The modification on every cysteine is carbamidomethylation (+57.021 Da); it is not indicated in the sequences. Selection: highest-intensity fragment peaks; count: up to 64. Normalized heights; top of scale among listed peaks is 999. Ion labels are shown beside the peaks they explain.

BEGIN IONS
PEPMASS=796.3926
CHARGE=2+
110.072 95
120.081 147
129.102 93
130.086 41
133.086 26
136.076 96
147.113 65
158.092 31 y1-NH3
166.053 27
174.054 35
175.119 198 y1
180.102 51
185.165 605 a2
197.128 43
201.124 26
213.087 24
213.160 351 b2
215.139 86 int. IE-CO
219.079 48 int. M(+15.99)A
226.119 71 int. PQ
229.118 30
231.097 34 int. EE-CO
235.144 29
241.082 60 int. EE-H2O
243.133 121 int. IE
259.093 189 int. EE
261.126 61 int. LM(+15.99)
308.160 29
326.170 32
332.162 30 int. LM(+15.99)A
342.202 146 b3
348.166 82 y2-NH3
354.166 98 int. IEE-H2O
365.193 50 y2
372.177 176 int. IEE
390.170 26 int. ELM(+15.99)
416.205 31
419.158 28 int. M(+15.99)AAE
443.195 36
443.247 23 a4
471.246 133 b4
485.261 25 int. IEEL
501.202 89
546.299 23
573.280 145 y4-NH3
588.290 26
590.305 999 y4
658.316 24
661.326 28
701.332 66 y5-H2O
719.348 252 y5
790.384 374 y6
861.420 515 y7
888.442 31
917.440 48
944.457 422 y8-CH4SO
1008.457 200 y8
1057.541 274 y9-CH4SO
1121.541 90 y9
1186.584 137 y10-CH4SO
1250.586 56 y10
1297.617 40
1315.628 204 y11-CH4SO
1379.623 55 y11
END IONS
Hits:
#1 VIEELM(+15.99)AAEPQW(+3.99)R 90%
Elemental formula: C69H110N18O23S; Theoretical neutral mass: 1590.7712 Da

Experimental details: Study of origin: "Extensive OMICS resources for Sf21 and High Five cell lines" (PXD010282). The study covers Spodoptera frugiperda and Trichoplusia ni. Experimental condition: strain: Sf21; material: cells; extract: tryptic peptides, high pH reversed-phase prefractionated; method: MaxQuant Andromeda peak list, HCD FTMS. Enzyme used for proteolysis: trypsin. Charge deconvolution was applied to those fragments whose charge was readable.